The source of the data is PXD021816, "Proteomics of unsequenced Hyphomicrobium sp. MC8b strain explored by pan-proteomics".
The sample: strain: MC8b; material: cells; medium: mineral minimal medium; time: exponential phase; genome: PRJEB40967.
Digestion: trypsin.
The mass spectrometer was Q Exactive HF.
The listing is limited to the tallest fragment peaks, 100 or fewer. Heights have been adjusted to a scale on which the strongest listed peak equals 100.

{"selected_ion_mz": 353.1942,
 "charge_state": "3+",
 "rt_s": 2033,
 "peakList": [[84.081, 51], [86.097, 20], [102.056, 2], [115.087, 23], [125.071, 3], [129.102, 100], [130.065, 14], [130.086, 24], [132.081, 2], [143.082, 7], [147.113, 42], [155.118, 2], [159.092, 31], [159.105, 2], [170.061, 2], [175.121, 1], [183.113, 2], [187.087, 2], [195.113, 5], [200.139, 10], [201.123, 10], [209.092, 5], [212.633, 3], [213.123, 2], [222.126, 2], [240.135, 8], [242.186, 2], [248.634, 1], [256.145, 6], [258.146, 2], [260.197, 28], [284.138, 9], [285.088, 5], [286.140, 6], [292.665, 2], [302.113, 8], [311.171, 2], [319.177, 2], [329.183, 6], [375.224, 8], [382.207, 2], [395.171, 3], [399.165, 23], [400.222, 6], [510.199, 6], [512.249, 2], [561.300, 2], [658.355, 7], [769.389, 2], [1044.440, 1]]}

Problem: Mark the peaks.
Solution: 147.11 y1, 260.20 y2, 375.22 y3, 561.30 y4, 658.36 y5, 143.08 b2, 400.22 b4, 129.10 y1-H2O, 130.09 y1-NH3, 242.19 y2-H2O, 769.39 y6-H2O, 125.07 b2-H2O, 382.21 b4-H2O, 240.14 b5-H2O(2+), 115.09 a2, 200.14 int AK, 256.15 int PW-CO, 258.15 int KE, 284.14 int PW, 302.11 int WD, 311.17 int AKE-H2O, 329.18 int AKE, 399.17 int PWD, 512.25 int PWDI, 84.08 immonium K-NH3, 86.10 immonium L/I, 102.06 immonium E, 159.09 immonium W

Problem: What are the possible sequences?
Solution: AAKEPWDIK
How sure: 0.99

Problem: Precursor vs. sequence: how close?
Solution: The calculated m/z equals 353.1941; accordingly, the error equals +0.4 ppm.

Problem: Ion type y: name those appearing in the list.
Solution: y1, y2, y3, y4 and y5.